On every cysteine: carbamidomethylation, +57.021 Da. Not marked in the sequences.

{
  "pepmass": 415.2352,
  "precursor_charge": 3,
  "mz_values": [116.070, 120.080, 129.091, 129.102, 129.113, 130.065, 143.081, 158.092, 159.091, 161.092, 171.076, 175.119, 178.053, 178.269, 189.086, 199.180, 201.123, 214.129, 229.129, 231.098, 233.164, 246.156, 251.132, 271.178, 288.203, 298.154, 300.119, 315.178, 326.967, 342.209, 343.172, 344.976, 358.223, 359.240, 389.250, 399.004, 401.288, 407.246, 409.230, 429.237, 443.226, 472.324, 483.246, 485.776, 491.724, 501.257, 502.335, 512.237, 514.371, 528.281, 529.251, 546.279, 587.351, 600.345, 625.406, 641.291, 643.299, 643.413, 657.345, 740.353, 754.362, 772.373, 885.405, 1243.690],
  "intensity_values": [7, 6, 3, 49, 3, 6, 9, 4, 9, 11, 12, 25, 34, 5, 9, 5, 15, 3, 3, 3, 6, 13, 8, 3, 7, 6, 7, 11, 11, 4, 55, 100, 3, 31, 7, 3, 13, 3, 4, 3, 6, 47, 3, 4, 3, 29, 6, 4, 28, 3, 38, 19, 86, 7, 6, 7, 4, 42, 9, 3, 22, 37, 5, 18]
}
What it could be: {"RGEWKDLIAR": 0.99}
Modifications: none
Theoretical neutral mass: 1242.6833 Da
Error: +0.4 ppm
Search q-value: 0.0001
Organism: Mus musculus
Neutral mass: 1242.684 Da
Peak labels:
* 129.113 = a(1)
* 158.092 = y(1)-NH3
* 159.091 = Imm-W
* 175.119 = y(1)
* 214.129 = b(2)
* 229.129 = y(2)-NH3
* 246.156 = y(2)
* 315.178 = a(3)
* 342.209 = y(3)-NH3
* 343.172 = b(3)
* 358.223 = y(6)(2+)
* 359.240 = y(3)
* 409.230 = precursor-H2O(3+)
* 472.324 = y(4)
* 501.257 = a(4)
* 529.251 = b(4)
* 587.351 = y(5)
* 657.345 = b(5)
* 754.362 = b(6)-H2O
* 772.373 = b(6)
* 1243.690 = precursor

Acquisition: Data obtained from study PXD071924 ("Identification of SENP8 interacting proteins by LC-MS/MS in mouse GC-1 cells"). The sample originates from Mus musculus. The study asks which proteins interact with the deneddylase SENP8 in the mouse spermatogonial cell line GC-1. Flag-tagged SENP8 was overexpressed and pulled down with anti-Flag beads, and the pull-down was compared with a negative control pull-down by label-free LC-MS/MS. Experimental condition: strain: GC-1 spermatogonial cell line; material: cell lysate; genotype: Flag-SENP8 overexpression; extract: anti-Flag immunoprecipitation, in-gel digest. Protease used: trypsin. Note that the instrument was Orbitrap Fusion Lumos. Charge deconvolution was applied to those fragments whose charge was readable.